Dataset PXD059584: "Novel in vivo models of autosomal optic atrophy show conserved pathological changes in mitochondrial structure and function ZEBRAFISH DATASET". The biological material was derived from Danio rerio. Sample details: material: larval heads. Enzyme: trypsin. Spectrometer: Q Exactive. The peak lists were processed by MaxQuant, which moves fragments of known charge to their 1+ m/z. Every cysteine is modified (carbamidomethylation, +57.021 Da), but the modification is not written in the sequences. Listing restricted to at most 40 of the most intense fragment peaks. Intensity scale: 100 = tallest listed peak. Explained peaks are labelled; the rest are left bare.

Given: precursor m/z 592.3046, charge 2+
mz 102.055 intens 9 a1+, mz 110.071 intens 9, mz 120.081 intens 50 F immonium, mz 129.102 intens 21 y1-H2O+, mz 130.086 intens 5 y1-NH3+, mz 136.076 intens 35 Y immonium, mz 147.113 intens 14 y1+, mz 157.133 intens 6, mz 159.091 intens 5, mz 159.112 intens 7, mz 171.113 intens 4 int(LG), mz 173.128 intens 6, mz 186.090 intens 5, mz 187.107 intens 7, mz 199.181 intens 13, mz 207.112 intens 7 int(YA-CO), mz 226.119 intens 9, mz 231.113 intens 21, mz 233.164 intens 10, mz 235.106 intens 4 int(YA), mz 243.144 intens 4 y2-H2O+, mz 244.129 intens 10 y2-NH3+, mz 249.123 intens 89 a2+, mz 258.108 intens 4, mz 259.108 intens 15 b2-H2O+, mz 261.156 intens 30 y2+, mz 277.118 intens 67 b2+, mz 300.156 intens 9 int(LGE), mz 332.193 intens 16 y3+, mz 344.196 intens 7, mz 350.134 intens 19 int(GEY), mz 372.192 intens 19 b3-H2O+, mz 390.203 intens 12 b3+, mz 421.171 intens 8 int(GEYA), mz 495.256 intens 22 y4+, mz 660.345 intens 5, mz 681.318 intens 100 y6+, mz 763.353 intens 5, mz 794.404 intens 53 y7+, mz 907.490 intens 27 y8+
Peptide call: EFLLGEYANK [0.99]
Modified residues: none | Monoisotopic mass: 1182.5921 Da | Precursor mass error: +2.2 ppm | Matched intensity: 85% | Backbone bonds with an ion: 7 of 9 | Species: Danio rerio | Measured neutral mass: 1182.595 Da